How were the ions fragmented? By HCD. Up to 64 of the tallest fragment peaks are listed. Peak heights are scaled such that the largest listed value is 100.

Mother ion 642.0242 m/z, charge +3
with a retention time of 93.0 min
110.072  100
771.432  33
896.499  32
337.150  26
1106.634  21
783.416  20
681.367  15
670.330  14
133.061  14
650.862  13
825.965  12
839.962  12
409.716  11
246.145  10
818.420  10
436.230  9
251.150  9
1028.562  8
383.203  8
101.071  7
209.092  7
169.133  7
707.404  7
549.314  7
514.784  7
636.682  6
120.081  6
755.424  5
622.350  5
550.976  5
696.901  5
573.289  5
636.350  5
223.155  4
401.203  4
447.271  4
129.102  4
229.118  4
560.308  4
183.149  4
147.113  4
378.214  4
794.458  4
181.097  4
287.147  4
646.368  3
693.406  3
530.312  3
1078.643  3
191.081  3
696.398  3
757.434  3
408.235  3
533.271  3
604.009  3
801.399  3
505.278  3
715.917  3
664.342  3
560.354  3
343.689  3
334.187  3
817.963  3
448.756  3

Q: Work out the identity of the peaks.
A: 133.061 is y1; 246.145 is y2; 383.203 is y3; 681.367 is y6; 818.420 is y7; 409.716 is y7²⁺; 1028.562 is y9; 514.784 is y9²⁺; 696.398 is y12²⁺; 794.458 is y14²⁺; 209.092 is b2; 337.150 is b3; 533.271 is b5; 670.330 is b6; 783.416 is b7; 896.499 is b8; 448.756 is b8²⁺; 1106.634 is b10; 622.350 is b11²⁺; 650.862 is b12²⁺; 707.404 is b13²⁺; 771.432 is b14²⁺; 839.962 is b15²⁺; 229.118 is y2-NH3; 664.342 is y6-NH3; 801.399 is y7-NH3; 401.203 is y7-NH3²⁺; 191.081 is b2-H2O; 181.097 is a2; 505.278 is a5; 755.424 is a7; 1078.643 is a10; 636.350 is p-NH3³⁺; 223.155 is int HL-CO; 251.150 is int HL; 334.187 is int PVH; 436.230 is int HGIQ; 447.271 is int PVHL; 560.354 is int PVHLL; 646.368 is int PLHGIQ; 101.071 is Q immonium; 110.072 is H immonium; 636.682 is p-NH3³⁺ iso1; 696.901 is y12²⁺ iso1

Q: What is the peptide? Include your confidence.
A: [Gln->pyro-Glu]-QPQPVHLLPLHGIQHLN (almost certain)

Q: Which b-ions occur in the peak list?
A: b2, b3, b5, b6, b7, b8, b10, b11, b12, b13, b14 and b15.

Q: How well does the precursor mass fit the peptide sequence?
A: theoretical_mz=642.0232; error=+1.5 ppm.

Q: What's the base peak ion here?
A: That peak, m/z 110.072, is H immonium: the immonium ion of histidine.

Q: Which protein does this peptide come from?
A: Phosphatidylcholine-sterol acyltransferase (LCAT, P04180), residues 387 to 403.